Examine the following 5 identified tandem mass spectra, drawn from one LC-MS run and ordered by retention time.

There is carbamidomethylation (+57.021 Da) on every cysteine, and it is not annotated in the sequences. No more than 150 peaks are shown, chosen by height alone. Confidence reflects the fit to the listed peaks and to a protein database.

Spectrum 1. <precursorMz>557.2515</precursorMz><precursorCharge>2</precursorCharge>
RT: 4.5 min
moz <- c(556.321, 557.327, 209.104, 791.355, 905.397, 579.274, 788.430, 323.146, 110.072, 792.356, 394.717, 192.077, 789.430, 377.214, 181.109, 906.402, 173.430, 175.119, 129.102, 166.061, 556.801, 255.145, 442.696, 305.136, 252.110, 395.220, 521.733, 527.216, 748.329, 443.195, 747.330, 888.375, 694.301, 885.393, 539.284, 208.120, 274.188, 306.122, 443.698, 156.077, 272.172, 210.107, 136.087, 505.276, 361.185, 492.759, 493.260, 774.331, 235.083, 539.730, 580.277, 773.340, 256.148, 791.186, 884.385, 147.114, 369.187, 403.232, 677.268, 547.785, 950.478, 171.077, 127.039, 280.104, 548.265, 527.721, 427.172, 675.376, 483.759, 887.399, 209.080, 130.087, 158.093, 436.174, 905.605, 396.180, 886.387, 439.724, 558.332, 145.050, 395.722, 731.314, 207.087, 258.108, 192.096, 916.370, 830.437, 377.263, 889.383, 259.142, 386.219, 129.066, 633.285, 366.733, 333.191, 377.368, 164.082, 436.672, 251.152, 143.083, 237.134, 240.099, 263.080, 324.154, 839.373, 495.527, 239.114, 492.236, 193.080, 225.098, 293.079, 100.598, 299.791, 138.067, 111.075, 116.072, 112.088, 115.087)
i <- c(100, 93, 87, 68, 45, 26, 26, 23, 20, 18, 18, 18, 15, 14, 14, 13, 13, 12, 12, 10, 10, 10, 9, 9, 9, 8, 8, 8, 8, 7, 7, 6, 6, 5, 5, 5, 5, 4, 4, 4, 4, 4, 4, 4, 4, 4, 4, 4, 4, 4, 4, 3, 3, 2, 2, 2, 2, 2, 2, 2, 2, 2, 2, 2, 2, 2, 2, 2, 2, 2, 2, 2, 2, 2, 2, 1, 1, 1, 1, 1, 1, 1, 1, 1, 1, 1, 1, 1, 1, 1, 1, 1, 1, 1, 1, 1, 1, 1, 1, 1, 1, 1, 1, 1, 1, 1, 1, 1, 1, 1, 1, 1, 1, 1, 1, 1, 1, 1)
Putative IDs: {"AHNPDSDTTR": "99%"}
Calculated mass: 1112.4847 Da | Error: +3.4 ppm | Cleavages seen: 7 of 9 | Organism: Arabidopsis thaliana | Measured neutral mass: 1112.488 Da | Order not shown by the fragments: S6-D7
Labelled peaks: 110.07 [Imm-H], 111.08 [Imm-H 13C], 112.09 [Imm-R-NH3], 158.09 [y1-NH3], 175.12 [y1], 181.11 [a2], 209.10 [b2], 210.11 [b2 13C], 252.11 [internal HN], 259.14 [y2-NH3], 305.14 [b3-H2O], 306.12 [b3-NH3], 323.15 [b3], 377.21 [y3], 396.18 [y7++], 521.73 [y9++], 579.27 [y5], 580.28 [y5 13C], 677.27 [y6-NH3], 694.30 [y6], 773.34 [y7-H2O], 774.33 [y7-NH3], 791.36 [y7], 792.36 [y7 13C], 888.38 [y8-NH3], 889.38 [y8-NH3 13C], 905.40 [y8], 906.40 [y8 13C]

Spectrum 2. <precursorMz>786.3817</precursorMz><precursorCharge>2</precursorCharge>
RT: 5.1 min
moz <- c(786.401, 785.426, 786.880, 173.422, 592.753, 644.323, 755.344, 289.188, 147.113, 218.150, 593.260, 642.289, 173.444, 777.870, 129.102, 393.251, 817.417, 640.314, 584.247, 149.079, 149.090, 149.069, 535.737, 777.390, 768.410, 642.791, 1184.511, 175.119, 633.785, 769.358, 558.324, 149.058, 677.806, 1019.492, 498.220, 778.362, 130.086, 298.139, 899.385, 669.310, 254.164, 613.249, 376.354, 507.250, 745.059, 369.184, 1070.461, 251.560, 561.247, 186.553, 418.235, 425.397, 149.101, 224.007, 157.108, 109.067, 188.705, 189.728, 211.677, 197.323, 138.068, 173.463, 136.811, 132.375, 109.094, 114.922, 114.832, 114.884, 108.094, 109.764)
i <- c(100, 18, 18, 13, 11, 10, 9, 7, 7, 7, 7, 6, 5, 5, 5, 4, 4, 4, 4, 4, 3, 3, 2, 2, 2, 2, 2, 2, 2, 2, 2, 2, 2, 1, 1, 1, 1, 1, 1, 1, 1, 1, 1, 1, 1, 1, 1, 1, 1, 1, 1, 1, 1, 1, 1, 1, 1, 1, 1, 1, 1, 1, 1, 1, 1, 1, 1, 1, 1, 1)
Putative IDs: {"RPANSNN(deam)GSGNNVAAK": "98%"}
Calculated mass: 1570.7448 Da | Error: +2.6 ppm | Cleavages seen: 9 of 15 | Measured neutral mass: 1570.749 Da | Order not shown by the fragments: R1-P2, A3-N6, G8-S9, G10-N11
Labelled peaks: 129.10 [y1-H2O], 130.09 [y1-NH3], 147.11 [y1], 218.15 [y2], 254.16 [b2], 289.19 [y3], 535.74 [b11++], 584.25 [b12-NH3++], 592.75 [b12++], 633.79 [b13-NH3++], 640.31 [b6], 642.29 [b13++], 642.79 [b13++ 13C], 677.81 [b14++], 755.34 [b7], 777.39 [prec-H2O++], 777.87 [prec-NH3++], 817.42 [y9], 899.39 [b9], 1070.46 [b11], 1184.51 [b12]

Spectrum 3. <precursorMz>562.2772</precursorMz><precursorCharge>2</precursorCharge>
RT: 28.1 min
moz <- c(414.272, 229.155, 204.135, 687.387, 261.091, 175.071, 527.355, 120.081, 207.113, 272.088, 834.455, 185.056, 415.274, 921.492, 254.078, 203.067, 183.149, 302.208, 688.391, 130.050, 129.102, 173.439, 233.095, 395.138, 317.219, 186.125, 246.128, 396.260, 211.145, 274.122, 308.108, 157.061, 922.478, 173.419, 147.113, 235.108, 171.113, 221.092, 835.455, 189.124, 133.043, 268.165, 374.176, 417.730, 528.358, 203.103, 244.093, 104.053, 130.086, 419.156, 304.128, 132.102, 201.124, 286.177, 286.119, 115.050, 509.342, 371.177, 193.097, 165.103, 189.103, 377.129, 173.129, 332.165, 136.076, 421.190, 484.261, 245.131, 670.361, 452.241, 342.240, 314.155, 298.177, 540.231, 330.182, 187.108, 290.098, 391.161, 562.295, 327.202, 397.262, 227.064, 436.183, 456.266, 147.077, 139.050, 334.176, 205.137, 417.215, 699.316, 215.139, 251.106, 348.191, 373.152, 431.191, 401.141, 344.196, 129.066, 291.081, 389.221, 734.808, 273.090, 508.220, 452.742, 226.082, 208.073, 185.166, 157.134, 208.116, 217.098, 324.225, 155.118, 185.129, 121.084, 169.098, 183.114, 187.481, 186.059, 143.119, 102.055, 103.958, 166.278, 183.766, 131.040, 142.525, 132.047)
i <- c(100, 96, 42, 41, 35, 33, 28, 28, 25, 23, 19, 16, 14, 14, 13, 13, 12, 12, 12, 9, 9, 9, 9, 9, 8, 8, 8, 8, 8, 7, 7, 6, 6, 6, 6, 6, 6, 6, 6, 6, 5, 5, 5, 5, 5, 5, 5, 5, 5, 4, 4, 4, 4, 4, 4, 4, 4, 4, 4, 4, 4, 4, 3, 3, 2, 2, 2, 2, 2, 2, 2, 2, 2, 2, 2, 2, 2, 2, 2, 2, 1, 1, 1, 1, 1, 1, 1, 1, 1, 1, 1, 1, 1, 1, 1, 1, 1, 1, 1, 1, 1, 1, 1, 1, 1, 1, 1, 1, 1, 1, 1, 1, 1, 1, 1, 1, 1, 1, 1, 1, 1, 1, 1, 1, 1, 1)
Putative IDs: {"DSSFCLPIGK": "99%"}
Calculated mass: 1122.5379 Da | Error: +1.7 ppm | Cleavages seen: 8 of 9 | Measured neutral mass: 1122.540 Da | Order not shown by the fragments: D1-S2
Labelled peaks: 120.08 [Imm-F], 121.08 [Imm-F 13C], 129.10 [y1-H2O], 130.09 [y1-NH3], 133.04 [Imm-C(cam)], 143.12 [internal IG-CO], 147.11 [y1], 171.11 [internal IG], 175.07 [a2], 183.15 [internal LP-CO], 185.06 [b2-H2O], 186.06 [b2-H2O 13C], 186.13 [y2-H2O], 187.11 [y2-NH3], 203.07 [b2], 204.14 [y2], 205.14 [y2 13C], 207.11 [internal SF-CO], 208.12 [internal SF-CO 13C], 211.15 [internal LP], 217.10 [internal SF-H2O], 235.11 [internal SF], 246.13 [internal CL-CO], 268.17 [internal PIG], 272.09 [b3-H2O], 273.09 [b3-H2O 13C], 274.12 [internal CL], 290.10 [b3], 308.11 [internal FC], 317.22 [y3], 344.20 [y6++], 371.18 [internal CLP], 377.13 [internal SFC-H2O], 395.14 [internal SFC], 396.26 [y4-H2O], 397.26 [y4-H2O 13C], 414.27 [y4], 415.27 [y4 13C], 417.73 [y7++], 419.16 [b4-H2O], 421.19 [internal FCL], 452.24 [y8-H2O++], 452.74 [y8-H2O++ 13C], 484.26 [internal CLPI], 508.22 [internal SFCL], 527.36 [y5], 528.36 [y5 13C], 670.36 [y6-NH3], 687.39 [y6], 688.39 [y6 13C], 834.46 [y7], 835.46 [y7 13C], 921.49 [y8]

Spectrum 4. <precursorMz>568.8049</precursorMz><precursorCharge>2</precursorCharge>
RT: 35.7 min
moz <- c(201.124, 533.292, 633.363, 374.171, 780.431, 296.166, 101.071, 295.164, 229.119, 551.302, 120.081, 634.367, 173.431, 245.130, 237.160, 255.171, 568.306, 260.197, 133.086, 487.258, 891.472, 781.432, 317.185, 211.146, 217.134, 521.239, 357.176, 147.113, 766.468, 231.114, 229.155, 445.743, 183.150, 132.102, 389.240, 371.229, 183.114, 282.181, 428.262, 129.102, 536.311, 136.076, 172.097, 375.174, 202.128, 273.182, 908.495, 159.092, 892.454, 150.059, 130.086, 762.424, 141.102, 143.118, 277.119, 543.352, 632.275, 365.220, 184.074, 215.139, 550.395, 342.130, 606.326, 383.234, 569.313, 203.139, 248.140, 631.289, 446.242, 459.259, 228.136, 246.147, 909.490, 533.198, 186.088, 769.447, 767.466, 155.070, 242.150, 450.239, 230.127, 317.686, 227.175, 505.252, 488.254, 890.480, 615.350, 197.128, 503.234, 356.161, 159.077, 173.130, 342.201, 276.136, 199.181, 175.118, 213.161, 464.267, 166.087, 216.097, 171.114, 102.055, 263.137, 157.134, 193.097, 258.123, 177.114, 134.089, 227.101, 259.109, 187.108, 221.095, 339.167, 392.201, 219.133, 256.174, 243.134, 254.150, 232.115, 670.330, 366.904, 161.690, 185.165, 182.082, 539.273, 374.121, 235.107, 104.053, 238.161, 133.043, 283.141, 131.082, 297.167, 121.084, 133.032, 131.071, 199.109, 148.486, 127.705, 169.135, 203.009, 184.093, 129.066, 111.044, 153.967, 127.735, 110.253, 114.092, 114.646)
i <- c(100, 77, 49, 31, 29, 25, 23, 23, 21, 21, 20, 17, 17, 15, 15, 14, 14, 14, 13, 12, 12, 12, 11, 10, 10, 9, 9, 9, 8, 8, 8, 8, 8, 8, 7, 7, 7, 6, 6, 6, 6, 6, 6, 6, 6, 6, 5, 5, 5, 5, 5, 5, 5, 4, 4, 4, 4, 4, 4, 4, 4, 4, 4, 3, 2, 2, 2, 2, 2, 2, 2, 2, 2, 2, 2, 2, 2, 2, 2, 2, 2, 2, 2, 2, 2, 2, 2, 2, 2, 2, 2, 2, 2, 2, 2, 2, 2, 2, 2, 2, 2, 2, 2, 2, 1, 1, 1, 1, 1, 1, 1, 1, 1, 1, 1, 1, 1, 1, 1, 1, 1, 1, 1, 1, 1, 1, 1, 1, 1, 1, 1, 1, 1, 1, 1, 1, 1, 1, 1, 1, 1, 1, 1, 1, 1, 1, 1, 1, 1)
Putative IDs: {"DLQFPFELK": "99%"}
Calculated mass: 1135.5914 Da | Error: +3.4 ppm | Cleavages seen: 7 of 8 | Measured neutral mass: 1135.595 Da | Order not shown by the fragments: D1-L2
Labelled peaks: 101.07 [Imm-Q], 102.06 [Imm-E], 120.08 [Imm-F], 121.08 [Imm-F 13C], 129.10 [y1-H2O], 130.09 [y1-NH3], 147.11 [y1], 201.12 [a2], 202.13 [a2 13C], 229.12 [b2], 260.20 [y2], 317.19 [y5++], 317.69 [y5++ 13C], 339.17 [b3-H2O], 356.16 [internal PFE-H2O], 357.18 [b3], 371.23 [y3-H2O], 374.17 [internal PFE], 375.17 [internal PFE 13C], 389.24 [y3], 445.74 [y7-H2O++], 446.24 [y7-H2O++ 13C], 487.26 [internal PFEL], 521.24 [internal FPFE], 536.31 [y4], 615.35 [y5-H2O], 633.36 [y5], 634.37 [y5 13C], 762.42 [y6-H2O], 780.43 [y6], 781.43 [y6 13C], 890.48 [y7-H2O], 891.47 [y7-NH3], 908.50 [y7]

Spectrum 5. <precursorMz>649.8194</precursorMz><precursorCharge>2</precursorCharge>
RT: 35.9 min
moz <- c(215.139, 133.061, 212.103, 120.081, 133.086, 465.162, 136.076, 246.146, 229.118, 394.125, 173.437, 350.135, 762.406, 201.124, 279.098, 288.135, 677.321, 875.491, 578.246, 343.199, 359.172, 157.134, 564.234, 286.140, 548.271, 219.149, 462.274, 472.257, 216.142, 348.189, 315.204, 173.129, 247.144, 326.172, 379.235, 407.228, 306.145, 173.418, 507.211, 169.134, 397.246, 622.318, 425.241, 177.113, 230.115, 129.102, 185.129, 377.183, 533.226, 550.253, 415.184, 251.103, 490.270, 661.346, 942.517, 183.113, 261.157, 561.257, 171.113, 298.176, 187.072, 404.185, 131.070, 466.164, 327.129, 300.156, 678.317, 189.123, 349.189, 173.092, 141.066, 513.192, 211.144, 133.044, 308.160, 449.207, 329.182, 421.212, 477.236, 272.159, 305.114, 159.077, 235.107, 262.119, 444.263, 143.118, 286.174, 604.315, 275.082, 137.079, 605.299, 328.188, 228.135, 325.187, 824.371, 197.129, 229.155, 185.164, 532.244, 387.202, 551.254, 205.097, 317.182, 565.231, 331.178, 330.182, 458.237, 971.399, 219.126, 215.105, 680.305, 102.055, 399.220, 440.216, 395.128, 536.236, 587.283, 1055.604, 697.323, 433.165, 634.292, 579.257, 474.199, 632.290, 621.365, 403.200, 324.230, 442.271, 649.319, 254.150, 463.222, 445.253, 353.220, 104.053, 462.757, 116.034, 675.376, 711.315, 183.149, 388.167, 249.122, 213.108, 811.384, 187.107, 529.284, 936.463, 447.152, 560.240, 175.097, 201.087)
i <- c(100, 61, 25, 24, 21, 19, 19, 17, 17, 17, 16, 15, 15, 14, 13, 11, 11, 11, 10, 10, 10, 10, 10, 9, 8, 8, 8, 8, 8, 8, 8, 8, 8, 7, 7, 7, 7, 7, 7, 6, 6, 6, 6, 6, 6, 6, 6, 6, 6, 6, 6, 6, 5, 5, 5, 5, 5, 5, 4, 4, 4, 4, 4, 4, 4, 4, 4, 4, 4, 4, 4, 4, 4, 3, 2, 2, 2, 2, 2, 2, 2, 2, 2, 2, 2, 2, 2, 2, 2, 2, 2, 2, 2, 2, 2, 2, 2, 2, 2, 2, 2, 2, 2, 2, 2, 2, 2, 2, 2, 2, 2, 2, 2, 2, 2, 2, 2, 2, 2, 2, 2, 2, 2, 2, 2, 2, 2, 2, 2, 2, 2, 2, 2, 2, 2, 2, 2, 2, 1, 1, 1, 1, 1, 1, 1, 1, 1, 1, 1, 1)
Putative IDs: {"LDYDAVFGTALN": "99%"}
Calculated mass: 1297.6190 Da | Error: +4.0 ppm | Cleavages seen: 8 of 11 | Measured neutral mass: 1297.624 Da | Order not shown by the fragments: L1-D2, Y3-D4, G8-T9
Labelled peaks: 116.03 [y1-NH3], 120.08 [Imm-F], 133.06 [y1], 136.08 [Imm-Y], 137.08 [Imm-Y 13C], 201.12 [a2], 212.10 [internal GTA-H2O], 213.11 [internal GTA-H2O 13C], 228.14 [y2-H2O], 229.12 [b2], 230.12 [internal GTA], 246.15 [y2], 286.14 [internal DAV], 286.17 [internal TAL], 288.14 [internal FGT-H2O], 300.16 [y3-NH3], 306.15 [internal FGT], 317.18 [y3], 343.20 [internal GTAL], 350.14 [internal YDA], 377.18 [internal FGTA], 394.13 [internal DYD], 395.13 [internal DYD 13C], 465.16 [internal DYDA], 466.16 [internal DYDA 13C], 507.21 [b4], 550.25 [a5], 551.25 [a5 13C], 560.24 [b5-H2O], 578.25 [b5], 604.32 [y6-H2O], 605.30 [y6-NH3], 622.32 [y6], 649.32 [a6], 677.32 [b6], 824.37 [b7]

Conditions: Organism(s): Arabidopsis thaliana. Conditions of this sample: strain: T87 cell line; material: cultured cells; genotype: stably expressing 3xFLAG-10xHis-NRPE1 and GFP; extract: anti-FLAG affinity purified Pol V complex; medium: JPL3 medium. Peptides were generated by digestion with trypsin. Acquired on Q Exactive with HCD.